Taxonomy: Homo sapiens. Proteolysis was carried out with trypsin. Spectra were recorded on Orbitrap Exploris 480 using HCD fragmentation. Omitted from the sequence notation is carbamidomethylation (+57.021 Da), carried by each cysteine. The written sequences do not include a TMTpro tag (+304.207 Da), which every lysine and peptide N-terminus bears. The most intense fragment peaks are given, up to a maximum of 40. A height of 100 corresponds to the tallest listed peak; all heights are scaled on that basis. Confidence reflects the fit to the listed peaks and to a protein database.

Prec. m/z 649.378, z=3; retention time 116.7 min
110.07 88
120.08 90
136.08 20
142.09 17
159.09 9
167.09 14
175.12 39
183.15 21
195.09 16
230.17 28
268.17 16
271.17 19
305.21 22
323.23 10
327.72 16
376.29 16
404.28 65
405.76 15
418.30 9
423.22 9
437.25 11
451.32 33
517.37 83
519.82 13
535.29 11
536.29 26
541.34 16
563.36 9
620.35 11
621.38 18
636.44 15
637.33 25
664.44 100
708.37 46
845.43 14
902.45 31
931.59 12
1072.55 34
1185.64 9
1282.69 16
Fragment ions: 175.12: y1, 437.25: y3, 637.33: y5, 708.37: y6, 845.43: y7, 423.22: y7++, 902.45: y8, 1072.55: y10, 1185.64: y11, 1282.69: y12, 404.28: b1, 517.37: b2, 664.44: b3, 931.59: b6, 376.29: a1, 636.44: a3, 167.09: int. GH-CO, 195.09: int. GH, 268.17: int. PLG, 110.07: H immonium, 120.08: F immonium, 136.08: Y immonium, 305.21: whole tag
Interpretation: VLFPLGLGHAAEYVR - almost certain
PTMs: only the fixed ones | Calculated mass: 1945.1110 Da | Share of listed intensity explained: 74% | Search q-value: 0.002 | Organism: Homo sapiens | Residues the ladder does not order: A11-E12, Y13-V14